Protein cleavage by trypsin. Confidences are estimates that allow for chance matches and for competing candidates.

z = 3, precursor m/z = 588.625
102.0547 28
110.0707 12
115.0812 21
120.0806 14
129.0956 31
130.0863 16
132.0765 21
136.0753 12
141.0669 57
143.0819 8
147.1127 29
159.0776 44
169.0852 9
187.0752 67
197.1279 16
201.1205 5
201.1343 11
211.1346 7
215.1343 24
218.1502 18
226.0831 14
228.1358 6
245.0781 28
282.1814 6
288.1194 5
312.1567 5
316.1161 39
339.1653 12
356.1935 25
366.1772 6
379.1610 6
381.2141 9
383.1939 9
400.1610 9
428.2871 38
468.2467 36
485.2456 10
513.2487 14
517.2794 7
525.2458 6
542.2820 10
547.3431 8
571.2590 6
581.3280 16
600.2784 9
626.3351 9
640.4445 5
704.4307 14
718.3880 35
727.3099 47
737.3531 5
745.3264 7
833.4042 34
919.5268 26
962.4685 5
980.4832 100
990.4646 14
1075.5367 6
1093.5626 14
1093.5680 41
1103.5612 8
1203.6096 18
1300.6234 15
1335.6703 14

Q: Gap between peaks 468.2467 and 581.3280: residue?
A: They sit 113.0813 apart, and that matches leucine or isoleucine (L/I) (residue mass 113.0841).

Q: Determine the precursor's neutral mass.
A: 1762.853 Da, from (m/z − 1.00728) × 3.

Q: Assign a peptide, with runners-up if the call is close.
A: ADEINQIFDHISYAK [0.99]

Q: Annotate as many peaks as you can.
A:
ion	m/z
y8	980.48
a2	159.08
y9	1093.57
b3	316.12
y4	468.25
y6	718.39
y1	147.11
immonium E	102.05
DE internal	245.08
INQ internal	356.19
y10-H2O	1203.61
y2	218.15
y1-NH3	130.09
y5	581.33
IFDH internal	513.25
y11	1335.67
immonium F	120.08
immonium H	110.07
immonium Y	136.08
FDH internal	400.16
y3	381.21
DHI internal	366.18
IN internal	228.14
y8-H2O	962.47
a3	288.12
y2-NH3	201.12